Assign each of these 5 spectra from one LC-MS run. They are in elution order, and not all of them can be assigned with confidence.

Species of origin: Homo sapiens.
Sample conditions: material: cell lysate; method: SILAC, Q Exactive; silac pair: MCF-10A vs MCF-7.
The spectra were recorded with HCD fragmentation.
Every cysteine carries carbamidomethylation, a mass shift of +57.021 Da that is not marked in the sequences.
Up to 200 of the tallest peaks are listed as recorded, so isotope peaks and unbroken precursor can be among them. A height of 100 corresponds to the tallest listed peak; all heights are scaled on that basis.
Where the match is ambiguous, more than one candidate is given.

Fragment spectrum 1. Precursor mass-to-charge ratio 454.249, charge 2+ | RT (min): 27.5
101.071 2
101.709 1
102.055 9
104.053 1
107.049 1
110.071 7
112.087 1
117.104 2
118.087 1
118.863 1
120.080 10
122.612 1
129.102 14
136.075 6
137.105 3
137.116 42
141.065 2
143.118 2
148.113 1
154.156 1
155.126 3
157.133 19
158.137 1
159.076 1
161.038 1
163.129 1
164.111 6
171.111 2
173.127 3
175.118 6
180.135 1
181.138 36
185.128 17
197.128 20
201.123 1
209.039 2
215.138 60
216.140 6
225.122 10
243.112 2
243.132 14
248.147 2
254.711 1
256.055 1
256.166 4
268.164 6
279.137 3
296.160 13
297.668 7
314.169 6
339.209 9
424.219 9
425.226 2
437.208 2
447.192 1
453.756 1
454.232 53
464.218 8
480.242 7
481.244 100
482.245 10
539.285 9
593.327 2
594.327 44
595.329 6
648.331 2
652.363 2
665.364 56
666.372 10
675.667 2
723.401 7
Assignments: y1 +V 118.09, y2 +P 215.14, y4 +EH 481.24, y5 +I 594.33, y5^2 297.67, y6 +A 665.36, y2-H2O 197.13, b5-NH3 539.29, int(AI-CO) 157.13, int(AI) 185.13, Imm-E 102.06, Imm-H 110.07, int(AI-CO) M+1 158.14, y2 M+1 216.14, y4 M+1 482.25, y5 M+1 595.33, y6 M+1 666.37
Top candidate: KNAIEHPV
Reliability: 0.75
Close rivals: another sequence or form [0.25]

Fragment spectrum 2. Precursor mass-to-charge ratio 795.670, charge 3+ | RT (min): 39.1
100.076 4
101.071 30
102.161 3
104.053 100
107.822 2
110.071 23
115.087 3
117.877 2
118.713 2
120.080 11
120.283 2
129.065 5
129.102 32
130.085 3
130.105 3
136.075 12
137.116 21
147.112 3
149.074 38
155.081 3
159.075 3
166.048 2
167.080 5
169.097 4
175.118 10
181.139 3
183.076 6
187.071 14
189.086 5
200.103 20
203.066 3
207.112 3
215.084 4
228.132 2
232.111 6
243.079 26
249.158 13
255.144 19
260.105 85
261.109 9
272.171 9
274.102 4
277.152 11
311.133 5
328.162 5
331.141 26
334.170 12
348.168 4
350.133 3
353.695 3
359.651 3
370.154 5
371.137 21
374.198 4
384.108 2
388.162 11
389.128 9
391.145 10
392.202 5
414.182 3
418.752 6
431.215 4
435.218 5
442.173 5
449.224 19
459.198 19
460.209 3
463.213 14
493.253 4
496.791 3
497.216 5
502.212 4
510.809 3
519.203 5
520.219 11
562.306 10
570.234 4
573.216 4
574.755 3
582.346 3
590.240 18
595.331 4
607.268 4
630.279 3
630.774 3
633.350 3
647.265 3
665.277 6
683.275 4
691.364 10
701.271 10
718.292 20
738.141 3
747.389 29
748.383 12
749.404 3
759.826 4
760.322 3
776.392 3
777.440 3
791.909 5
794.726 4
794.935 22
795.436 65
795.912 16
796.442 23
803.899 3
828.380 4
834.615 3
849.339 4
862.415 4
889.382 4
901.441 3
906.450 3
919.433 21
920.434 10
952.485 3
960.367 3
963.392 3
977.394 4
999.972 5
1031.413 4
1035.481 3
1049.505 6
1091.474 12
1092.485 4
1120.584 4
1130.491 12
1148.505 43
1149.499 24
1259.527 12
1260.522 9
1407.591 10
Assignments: y2 +HV 255.14, y3 +H 392.20, y4 +G 449.22, y5 +L 562.31, y6 +A 633.35, y8 +GG 747.39, y8^2 374.20, y9 +D 862.42, y10 +G 919.43, y12 +GD 1091.47, y13 +G 1148.51, y13^2 574.76, y15 +MQ 1407.59, y19^2 963.39, b2 +MQ 260.11, b3 +A 331.14, b4 +Q 459.20, b5 +M 590.24, b6 +Q 718.29, b7 +M 849.34, b8 +Q 977.39, y1-H2O 100.08, y4-H2O 431.22, y13-H2O 1130.49, y14-NH3 1259.53, y14-NH3^2 630.28, y16-NH3^2 759.83, y18-NH3^2 889.38, b2-NH3 243.08, b4-NH3 442.17, b5-NH3 573.22, b6-NH3 701.27, b8-NH3 960.37, a2 232.11, int(GA) 129.07, int(QA) 200.10, int(QAQ) 328.16, int(QMQ) 388.16, int(MQM) 391.15, int(QMQM) 519.20, Imm-Q 101.07, Imm-M 104.05, Imm-H 110.07, b2 M+1 261.11, y16-NH3^2 M+1 760.32, y10 M+1 920.43, y12 M+1 1092.49, y13 M+1 1149.50, y14-NH3 M+1 1260.52
Top candidate: MQAQMQMQMQGGDGDGGALGHHV picked at isotope +1
Reliability: 0.90

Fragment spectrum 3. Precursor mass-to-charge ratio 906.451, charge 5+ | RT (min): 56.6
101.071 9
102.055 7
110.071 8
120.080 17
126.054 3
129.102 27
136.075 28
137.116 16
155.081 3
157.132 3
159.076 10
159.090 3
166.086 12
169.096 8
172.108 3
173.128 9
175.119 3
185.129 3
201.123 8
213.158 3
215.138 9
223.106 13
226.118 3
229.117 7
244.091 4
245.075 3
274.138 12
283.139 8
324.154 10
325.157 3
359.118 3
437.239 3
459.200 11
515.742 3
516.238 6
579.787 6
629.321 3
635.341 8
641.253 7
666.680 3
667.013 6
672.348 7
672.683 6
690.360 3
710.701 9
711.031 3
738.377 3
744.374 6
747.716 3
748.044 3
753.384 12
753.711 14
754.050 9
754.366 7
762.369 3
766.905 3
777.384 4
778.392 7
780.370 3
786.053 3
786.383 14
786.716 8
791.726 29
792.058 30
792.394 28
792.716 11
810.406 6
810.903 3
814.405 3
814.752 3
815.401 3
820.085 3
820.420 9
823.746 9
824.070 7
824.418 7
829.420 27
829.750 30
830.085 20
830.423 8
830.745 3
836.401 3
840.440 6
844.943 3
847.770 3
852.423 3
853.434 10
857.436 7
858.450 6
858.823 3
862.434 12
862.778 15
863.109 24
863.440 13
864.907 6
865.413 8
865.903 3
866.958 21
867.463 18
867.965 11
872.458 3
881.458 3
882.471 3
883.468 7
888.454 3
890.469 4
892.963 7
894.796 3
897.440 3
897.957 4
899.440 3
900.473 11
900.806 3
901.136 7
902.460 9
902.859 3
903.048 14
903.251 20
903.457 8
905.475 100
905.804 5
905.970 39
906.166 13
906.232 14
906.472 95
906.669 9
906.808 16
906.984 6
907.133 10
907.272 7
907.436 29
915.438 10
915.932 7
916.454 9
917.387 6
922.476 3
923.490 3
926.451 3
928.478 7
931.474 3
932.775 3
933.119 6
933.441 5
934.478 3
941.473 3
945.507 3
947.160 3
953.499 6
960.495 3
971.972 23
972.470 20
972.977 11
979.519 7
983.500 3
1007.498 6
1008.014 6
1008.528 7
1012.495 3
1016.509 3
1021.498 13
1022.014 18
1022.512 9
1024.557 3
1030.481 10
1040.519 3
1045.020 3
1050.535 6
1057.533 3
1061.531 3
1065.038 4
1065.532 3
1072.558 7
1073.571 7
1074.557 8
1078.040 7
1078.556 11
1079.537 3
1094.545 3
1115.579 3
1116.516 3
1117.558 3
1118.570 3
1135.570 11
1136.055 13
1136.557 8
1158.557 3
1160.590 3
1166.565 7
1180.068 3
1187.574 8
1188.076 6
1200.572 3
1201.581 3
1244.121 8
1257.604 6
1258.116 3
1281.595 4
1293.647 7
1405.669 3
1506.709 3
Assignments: y1 +F 166.09, y2 +G 223.11, y3 +T 324.15, y4 +L 437.24, y10 1166.57, y11 +D 1281.60, y14^2 +YQV 836.40, y15^2 +G 864.91, y16^2 +T 915.44, y17^2 +L 971.97, y18^2 +V 1021.50, y19^2 +L 1078.04, y20^2 +D 1135.57, y22^2 +N(deam)E 1257.60, y25^3 +PGQ 932.78, b3 +AGD 244.09, b8 917.39, b8^2 459.20, b9 +L 1030.48, b9^2 515.74, b10 +K 1158.56, b10^2 579.79, b11^2 +V 629.32, b13^2 +FK 766.91, b14^2 +S 810.41, b15^2 +L 866.96, b18^2 +PGQ 1008.01, b18^3 672.35, b19^3 +N(deam) 710.70, b21^2 +ED 1187.57, b22^2 +L 1244.12, b23^2 +V 1293.65, b24^3 +L 900.47, b27^3 +TGY 1007.50, y18-H2O^2 1012.50, b15-NH3^2 858.45, a2 101.07, precursor-H2O^5 902.86, precursor-NH3^5 903.05, int(PGQ) 283.14, Imm-E 102.06, Imm-H 110.07, Imm-F 120.08, Imm-Y 136.08, y3 M+1 325.16, b18^3 M+1 672.68, b19^3 M+1 711.03, b14^2 M+1 810.90, y15^2 M+1 865.41, b15^2 M+1 867.46, b15^2 M+2 867.97, b24^3 M+1 900.81, b24^3 M+2 901.14, precursor-NH3^5 M+1 903.25, precursor-NH3^5 M+2 903.46, y16^2 M+1 915.93, y17^2 M+1 972.47, y17^2 M+2 972.98, b21^2 M+1 1188.08
Top candidate: AGDNKYMHLKVFKSLPGQN(deam)EDLVLTGYQVDKNKDDELTGF
Reliability: 0.70
Close rivals: AGDNKYMHLKVFKSLPGQ(deam)NEDLVLTGYQVDKNKDDELTGF [0.25]

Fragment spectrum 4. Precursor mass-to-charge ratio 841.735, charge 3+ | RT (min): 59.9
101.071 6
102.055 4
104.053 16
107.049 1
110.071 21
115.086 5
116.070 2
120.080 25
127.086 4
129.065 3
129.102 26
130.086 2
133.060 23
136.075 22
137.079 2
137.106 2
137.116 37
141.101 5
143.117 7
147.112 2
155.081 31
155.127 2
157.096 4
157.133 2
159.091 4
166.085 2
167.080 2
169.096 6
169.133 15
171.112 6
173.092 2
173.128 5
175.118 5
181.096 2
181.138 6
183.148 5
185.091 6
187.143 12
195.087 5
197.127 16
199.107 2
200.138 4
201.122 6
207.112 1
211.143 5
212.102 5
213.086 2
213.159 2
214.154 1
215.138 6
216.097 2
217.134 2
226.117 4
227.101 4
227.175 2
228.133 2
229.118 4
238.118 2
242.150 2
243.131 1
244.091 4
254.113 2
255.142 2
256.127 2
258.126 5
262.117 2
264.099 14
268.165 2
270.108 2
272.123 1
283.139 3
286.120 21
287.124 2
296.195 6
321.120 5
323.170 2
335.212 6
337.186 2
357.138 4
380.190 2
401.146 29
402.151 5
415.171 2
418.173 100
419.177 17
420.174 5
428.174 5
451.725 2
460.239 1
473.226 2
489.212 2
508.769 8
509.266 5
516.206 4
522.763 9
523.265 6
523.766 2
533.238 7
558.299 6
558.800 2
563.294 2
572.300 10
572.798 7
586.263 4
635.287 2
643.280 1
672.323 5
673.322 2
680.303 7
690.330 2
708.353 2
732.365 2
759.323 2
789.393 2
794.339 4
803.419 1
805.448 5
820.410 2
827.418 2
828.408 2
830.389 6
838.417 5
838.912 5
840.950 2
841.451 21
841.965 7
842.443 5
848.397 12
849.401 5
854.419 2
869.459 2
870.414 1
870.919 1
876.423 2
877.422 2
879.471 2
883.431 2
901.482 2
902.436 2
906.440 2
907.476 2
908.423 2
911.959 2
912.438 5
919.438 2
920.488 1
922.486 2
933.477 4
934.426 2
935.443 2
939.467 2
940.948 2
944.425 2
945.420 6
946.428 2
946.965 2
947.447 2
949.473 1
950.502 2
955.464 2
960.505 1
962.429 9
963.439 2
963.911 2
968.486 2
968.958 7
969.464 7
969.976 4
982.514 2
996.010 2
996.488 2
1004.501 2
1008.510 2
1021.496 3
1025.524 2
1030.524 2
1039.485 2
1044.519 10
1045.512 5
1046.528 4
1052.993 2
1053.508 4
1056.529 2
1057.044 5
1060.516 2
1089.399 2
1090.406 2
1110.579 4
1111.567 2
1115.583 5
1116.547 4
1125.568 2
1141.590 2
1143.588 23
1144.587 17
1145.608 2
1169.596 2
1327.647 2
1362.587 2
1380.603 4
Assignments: y1 +N 133.06, y2 +M 264.10, y3 +G 321.12, y4 +P 418.17, y5 +A 489.21, y6 +P 586.26, y7 +G 643.28, b2 +HG 195.09, b4 +GY 415.17, b6 +KF 690.33, b8 +SA 848.40, b9^2 +P 473.23, b10 +V 1044.52, b10^2 522.76, b11 +V 1143.59, b11^2 572.30, b16^2 838.42, b19^2 +FGG 968.96, y4-NH3 401.15, b6-H2O 672.32, b8-H2O 830.39, b11-H2O 1125.57, b11-H2O^2 563.29, a8 820.41, int(GP-CO) 127.09, int(AP-CO) 141.10, int(GP) 155.08, int(PS-CO) 157.10, int(PS-H2O) 167.08, int(AP) 169.10, int(PV-CO) 169.13, int(PS) 185.09, int(PV) 197.13, int(GGP) 212.10, int(GPA) 226.12, int(SAP-H2O) 238.12, int(PSS-H2O) 254.11, int(SAP) 256.13, int(FN) 262.12, int(APV) 268.17, int(PSS) 272.12, int(GGPA) 283.14, int(PGM) 286.12, int(PVV) 296.20, int(GPAP) 323.17, int(PSSFNF) 680.30, Imm-M 104.05, Imm-H 110.07, Imm-F 120.08, Imm-Y 136.08, Imm-Y M+1 137.08, int(PGM) M+1 287.12, y4-NH3 M+1 402.15, y4 M+1 419.18, b10^2 M+1 523.27, b10^2 M+2 523.77, b11^2 M+1 572.80, b6-H2O M+1 673.32, b16^2 M+1 838.91, b8 M+1 849.40, b19^2 M+1 969.46, b11 M+1 1144.59
Top candidate: HGGYKFSAPVVPSSFNFGGPAPGMN picked at isotope +1
Reliability: 0.80
Close rivals: HGGYKFSAPVVPSSFN(deam)FGGPAPGMN [0.05]

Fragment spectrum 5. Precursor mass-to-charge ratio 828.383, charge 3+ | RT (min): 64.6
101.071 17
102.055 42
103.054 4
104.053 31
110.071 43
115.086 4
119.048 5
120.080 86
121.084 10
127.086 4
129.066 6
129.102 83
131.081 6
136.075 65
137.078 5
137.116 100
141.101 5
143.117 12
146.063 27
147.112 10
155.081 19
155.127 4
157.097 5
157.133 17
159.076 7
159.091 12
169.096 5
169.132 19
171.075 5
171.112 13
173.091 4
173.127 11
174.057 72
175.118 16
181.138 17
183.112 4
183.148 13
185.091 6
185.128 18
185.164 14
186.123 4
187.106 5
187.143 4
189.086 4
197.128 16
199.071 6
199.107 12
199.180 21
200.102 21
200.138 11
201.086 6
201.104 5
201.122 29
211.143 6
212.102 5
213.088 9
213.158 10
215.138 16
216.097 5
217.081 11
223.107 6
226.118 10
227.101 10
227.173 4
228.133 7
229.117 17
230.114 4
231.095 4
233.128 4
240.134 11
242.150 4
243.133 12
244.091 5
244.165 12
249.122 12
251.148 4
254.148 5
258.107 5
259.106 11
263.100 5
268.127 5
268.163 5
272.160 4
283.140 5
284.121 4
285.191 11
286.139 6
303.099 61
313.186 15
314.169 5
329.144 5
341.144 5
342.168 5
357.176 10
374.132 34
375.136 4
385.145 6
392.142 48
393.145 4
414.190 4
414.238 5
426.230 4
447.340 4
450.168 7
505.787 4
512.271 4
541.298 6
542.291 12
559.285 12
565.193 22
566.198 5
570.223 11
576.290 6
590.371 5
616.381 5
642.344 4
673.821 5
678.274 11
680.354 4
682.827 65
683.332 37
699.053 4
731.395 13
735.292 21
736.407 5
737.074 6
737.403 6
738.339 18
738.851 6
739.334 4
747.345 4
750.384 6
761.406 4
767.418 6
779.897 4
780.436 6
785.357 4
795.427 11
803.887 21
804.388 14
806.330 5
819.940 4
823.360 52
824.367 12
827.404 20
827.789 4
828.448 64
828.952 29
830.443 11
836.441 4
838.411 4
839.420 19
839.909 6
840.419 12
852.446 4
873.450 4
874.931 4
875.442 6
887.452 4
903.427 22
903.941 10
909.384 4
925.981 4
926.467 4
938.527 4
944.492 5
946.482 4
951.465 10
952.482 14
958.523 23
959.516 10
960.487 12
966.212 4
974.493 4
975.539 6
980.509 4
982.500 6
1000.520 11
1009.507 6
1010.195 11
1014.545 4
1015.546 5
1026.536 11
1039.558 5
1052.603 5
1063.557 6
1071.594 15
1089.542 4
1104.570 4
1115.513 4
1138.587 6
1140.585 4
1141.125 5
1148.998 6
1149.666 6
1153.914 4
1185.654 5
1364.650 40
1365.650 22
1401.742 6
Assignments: y4 385.15, y7 +GAG 570.22, y10 +PGV 823.36, y11 +K 951.47, y15 1364.65, y15^2 682.83, y16^2 +E 747.35, y17^2 +L 803.89, y18^2 +A 839.42, y19^2 +A 874.93, y20^2 +G 903.43, b1 +(ac)-M 174.06, b2 +E 303.10, b3 +F 450.17, b4 +D 565.19, b5 +L 678.27, b6 +G 735.29, b7 +A 806.33, y15-H2O^2 673.82, y16-H2O^2 738.34, a1 146.06, int(GAA) 200.10, int(VGA) 228.13, int(LGA) 242.15, int(PGV) 254.15, int(DLG) 286.14, int(LGAA) 313.19, int(ALE) 314.17, int(DLGA) 357.18, int(EFD-H2O) 374.13, int(EFD) 392.14, int(PTSQK) 542.29, Imm-Q 101.07, Imm-E 102.06, Imm-M 104.05, Imm-H 110.07, Imm-F 120.08, Imm-F M+1 121.08, int(GAA) M+1 201.10, int(EFD-H2O) M+1 375.14, int(EFD) M+1 393.15, b4 M+1 566.20, y15^2 M+1 683.33, y17^2 M+1 804.39, y10 M+1 824.37, y15 M+1 1365.65
Top candidate: (ac)-MEFDLGAALEPTSQKPGVGAGHGGD
Reliability: 0.99